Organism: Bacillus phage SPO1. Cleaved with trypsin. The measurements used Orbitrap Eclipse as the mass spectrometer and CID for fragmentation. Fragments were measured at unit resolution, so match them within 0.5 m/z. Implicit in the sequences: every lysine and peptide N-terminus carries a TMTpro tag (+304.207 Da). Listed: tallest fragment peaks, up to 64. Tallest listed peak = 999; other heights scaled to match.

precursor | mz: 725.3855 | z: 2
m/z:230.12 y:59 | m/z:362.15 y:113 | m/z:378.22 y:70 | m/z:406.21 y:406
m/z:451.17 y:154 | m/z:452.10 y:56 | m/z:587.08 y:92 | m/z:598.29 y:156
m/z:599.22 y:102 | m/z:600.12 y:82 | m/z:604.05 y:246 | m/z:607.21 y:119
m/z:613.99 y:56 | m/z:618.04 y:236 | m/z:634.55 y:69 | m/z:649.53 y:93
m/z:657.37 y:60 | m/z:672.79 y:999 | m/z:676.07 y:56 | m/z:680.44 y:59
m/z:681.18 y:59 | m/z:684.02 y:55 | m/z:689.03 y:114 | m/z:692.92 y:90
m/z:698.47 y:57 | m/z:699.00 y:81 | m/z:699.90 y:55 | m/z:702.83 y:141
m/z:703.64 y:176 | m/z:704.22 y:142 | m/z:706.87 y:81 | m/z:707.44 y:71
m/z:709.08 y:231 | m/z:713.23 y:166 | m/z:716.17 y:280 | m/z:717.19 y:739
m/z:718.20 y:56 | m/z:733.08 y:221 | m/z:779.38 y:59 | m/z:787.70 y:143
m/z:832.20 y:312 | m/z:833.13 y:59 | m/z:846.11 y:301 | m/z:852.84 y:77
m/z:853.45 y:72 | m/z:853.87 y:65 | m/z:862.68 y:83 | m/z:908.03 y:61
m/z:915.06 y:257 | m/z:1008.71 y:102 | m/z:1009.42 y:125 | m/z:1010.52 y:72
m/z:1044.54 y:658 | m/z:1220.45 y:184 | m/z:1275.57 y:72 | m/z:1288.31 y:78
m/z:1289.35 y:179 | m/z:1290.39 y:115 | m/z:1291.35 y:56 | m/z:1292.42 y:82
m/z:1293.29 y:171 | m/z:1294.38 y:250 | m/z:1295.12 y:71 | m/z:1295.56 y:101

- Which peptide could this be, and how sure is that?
  1. TPDDIPAFNR (good)

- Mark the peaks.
  717.19 y6, 1044.54 y9, 406.21 b1, 832.20 y7, 846.11 b5, 716.17 precursor-H2O++, 604.05 y5, 618.04 b3, 733.08 b4, 587.08 y5-NH3, 1275.57 b9, 378.22 a1, 833.13 y7 iso1, 718.20 y6 iso1

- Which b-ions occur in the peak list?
  b1, b3, b4, b5 and b9.

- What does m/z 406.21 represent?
  m/z 406.21 is b1: the first residue (T), charge 1+.

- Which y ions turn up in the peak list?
  y5, y6, y7 and y9.